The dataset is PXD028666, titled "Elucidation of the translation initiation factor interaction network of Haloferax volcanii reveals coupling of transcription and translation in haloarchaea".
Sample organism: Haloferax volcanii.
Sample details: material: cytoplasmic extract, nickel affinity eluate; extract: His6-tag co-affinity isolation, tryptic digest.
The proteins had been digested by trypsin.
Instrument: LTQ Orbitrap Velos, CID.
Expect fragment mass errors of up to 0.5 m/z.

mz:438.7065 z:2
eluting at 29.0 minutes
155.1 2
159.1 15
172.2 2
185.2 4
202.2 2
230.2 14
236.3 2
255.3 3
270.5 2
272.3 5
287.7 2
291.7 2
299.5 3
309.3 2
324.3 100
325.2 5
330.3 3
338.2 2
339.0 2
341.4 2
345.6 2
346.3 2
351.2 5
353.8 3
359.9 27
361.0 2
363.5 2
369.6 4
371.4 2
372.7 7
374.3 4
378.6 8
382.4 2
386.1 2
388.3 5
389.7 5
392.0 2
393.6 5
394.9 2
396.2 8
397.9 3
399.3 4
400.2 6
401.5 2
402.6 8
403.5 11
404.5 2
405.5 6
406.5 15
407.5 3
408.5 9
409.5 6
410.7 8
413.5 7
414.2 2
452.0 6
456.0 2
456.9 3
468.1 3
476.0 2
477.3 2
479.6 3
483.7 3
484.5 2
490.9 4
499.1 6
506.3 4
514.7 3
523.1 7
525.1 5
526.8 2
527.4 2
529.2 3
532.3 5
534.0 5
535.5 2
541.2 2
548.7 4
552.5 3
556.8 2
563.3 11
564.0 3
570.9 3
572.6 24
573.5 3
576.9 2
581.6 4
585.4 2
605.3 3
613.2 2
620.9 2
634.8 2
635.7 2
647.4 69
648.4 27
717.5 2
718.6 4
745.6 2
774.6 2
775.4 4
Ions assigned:
b2 159.1
a3 202.2
b3 230.2
y2 272.3
b4-H2O 309.3
y5^2+ 324.3
y6^2+ 359.9
y3 403.5
y3 iso1 404.5
b6 605.3
y5 647.4
y5 iso1 648.4
y7 775.4
Candidate: TGAPM(ox)MPR (very likely)
Modified residues: oxidation on M5 | Chemical formula: C35H61N11O11S2 | Monoisotopic mass: 875.3993 Da | Bonds covered: 5 of 7